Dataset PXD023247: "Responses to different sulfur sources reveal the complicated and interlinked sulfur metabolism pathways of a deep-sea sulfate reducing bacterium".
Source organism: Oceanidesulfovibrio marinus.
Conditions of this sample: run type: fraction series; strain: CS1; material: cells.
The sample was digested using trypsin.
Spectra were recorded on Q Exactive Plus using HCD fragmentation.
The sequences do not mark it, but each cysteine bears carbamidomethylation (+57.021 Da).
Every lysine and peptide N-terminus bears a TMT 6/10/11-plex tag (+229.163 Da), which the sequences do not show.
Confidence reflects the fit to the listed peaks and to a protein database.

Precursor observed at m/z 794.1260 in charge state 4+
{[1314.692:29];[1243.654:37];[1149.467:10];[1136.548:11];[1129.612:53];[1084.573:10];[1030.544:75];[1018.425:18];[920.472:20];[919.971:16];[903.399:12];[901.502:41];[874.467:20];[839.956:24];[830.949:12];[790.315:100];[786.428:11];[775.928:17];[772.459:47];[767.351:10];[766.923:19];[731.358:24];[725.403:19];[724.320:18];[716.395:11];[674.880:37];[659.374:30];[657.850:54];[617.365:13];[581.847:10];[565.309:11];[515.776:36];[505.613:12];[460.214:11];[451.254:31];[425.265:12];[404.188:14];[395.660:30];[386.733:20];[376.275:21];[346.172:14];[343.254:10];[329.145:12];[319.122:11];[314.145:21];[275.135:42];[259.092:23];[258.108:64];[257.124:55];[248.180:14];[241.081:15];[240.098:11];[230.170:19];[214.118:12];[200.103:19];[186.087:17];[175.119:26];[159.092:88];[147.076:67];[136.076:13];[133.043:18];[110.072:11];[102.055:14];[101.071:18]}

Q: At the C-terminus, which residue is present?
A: Arginine, R.

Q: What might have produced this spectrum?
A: KFDIEAADTTQCWMDIPCEGGN[Deamidated]R, fairly confident

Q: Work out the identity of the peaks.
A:
- y1+, 175.119
- y4+, 404.188
- y7+, 790.315
- y7++, 395.660
- y8+, 903.399
- y9+, 1018.425
- y10+, 1149.467
- b3++, 425.265
- b6++, 581.847
- b7++, 617.365
- b8++, 674.880
- b9++, 725.403
- b10++, 775.928
- b11++, 839.956
- b12++, 919.971
- b9-H2O++, 716.395
- b10-H2O++, 766.923
- b11-H2O++, 830.949
- internal AAD, 258.108
- Imm-Q, 101.071
- Imm-E, 102.055
- Imm-C(cam), 133.043
- Imm-W, 159.092
- cleaved tag, 230.170
- b12++ 13C, 920.472